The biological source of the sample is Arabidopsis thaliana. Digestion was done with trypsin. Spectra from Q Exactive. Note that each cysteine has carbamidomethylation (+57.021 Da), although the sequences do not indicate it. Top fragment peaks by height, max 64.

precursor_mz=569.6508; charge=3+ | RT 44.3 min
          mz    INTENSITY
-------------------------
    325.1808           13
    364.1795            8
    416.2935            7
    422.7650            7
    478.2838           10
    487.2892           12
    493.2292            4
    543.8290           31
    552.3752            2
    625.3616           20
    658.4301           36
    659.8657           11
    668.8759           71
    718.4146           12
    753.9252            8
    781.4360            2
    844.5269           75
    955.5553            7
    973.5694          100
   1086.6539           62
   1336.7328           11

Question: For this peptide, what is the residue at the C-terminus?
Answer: R (arginine).

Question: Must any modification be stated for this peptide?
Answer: No, none to report.

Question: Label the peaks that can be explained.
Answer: 973.5694 is y8; 844.5269 is y7; 668.8759 is y11^2; 1086.6539 is y9; 658.4301 is y5; 543.8290 is y9^2; 625.3616 is y10^2; 487.2892 is y8^2; 718.4146 is y12^2; 1336.7328 is y11; 659.8657 is y11-H2O^2; 478.2838 is y8-H2O^2; 753.9252 is y13^2; 422.7650 is y7^2; 416.2935 is y3; 955.5553 is y8-H2O; 493.2292 is int(SYLE)

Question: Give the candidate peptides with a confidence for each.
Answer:
1. EAAVSYLESVIEKLR: 0.99